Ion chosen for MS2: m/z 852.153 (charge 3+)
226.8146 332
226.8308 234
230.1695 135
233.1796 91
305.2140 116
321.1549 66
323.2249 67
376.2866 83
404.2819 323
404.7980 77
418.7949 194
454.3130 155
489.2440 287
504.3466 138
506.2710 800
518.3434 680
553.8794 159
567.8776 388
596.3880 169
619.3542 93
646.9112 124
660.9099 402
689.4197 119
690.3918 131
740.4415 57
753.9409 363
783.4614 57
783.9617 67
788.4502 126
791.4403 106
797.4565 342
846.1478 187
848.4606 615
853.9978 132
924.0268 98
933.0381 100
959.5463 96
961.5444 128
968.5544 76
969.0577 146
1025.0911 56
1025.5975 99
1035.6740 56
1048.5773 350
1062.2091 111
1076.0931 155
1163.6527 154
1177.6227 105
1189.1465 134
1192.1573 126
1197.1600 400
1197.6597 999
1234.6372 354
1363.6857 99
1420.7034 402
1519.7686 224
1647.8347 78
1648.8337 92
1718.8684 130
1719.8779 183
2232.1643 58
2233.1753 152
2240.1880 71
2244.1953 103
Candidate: [TMTpro]-VK[TMTpro]AQVGEGESIGTAIPAYR
Reliability: confident
Modifications: a TMTpro tag on the N-terminus and a TMTpro tag on K2; Calculated mass: 2553.4412 Da; Share of listed intensity explained: 71%; Cleavages seen: 15 of 18; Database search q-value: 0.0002; From protein: NADH-quinone oxidoreductase subunit C/D (nuoC, Q6MIR5); Protein's organism: Bdellovibrio bacteriovorus; Order taken from the database: P16-R19
Ions assigned:
506.2710  y4
619.3542  y5
690.3918  y6
791.4403  y7
848.4606  y8
961.5444  y9
1048.5773  y10
1177.6227  y11
1234.6372  y12
1363.6857  y13
1420.7034  y14
1519.7686  y15
1647.8347  y16
1718.8684  y17
1076.0931  y18 2+
404.2819  b1
418.7949  b2 2+
454.3130  b3 2+
1035.6740  b4
518.3434  b4 2+
567.8776  b5 2+
596.3880  b6 2+
660.9099  b7 2+
689.4197  b8 2+
753.9409  b9 2+
797.4565  b10 2+
853.9978  b11 2+
933.0381  b13 2+
968.5544  b14 2+
1025.0911  b15 2+
321.1549  y2-NH3
489.2440  y4-NH3
788.4502  b10-H2O 2+
924.0268  b13-H2O 2+
959.5463  b14-H2O 2+
376.2866  a1
846.1478  p-H2O 3+
504.3466  int(K[TMTpro]A)
305.2140  cleaved tag
969.0577  b14 2+ isotope
1025.5975  b15 2+ isotope
1648.8337  y16 isotope
1719.8779  y17 isotope

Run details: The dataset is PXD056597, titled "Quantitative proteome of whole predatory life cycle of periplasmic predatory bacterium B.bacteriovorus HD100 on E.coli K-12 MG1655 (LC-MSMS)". Sample organism: Bdellovibrio bacteriovorus HD100. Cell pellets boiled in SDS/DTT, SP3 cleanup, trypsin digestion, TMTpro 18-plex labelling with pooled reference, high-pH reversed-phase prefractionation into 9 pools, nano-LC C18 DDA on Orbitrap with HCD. Protease for the digest: trypsin. Note that the instrument was Orbitrap Fusion Lumos.